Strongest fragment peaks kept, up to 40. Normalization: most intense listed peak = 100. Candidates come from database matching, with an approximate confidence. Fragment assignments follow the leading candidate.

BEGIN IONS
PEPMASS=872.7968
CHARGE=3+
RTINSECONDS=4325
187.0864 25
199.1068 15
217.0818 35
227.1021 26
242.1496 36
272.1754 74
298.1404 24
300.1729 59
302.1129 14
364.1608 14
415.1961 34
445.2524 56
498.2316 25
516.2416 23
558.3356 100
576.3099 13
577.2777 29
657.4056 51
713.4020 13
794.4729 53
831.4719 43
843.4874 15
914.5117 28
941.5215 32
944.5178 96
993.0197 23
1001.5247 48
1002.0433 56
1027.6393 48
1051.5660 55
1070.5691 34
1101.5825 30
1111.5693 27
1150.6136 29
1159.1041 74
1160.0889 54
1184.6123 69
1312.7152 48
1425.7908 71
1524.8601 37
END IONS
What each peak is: 445.25: y5+, 558.34: y6+, 657.41: y7+, 794.47: y8+, 941.52: y9+, 1070.57: y10+, 1184.61: y11+, 1312.72: y12+, 1425.79: y13+, 713.40: y13++, 1524.86: y14+, 831.47: y15++, 944.52: y17++, 1001.52: y18++, 1101.58: y20++, 1159.10: y21++, 300.17: b2+, 415.20: b3+, 516.24: b4+, 993.02: y18-NH3++, 1150.61: y21-NH3++, 498.23: b4-H2O+, 272.18: a2+, 199.11: int(PE-CO), 217.08: int(DT), 227.10: int(PE), 302.11: int(WD), 364.16: int(PEH), 576.31: int(PEHVL)
Leading candidate: IWDTVNPEHVLKNEFHVLGGGVR, 99%
Chemical formula: C119H182N34O33 | Calculated monoisotopic mass: 2615.3609 Da | Share of listed intensity explained: 76% | Cleavages seen: 16 of 22 | Observed mass: 2615.369 Da

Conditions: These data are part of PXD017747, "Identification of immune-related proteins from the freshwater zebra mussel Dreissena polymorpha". The sample under study is from Dreissena polymorpha. The proteins were cleaved with trypsin. Analysis was carried out on Q Exactive HF.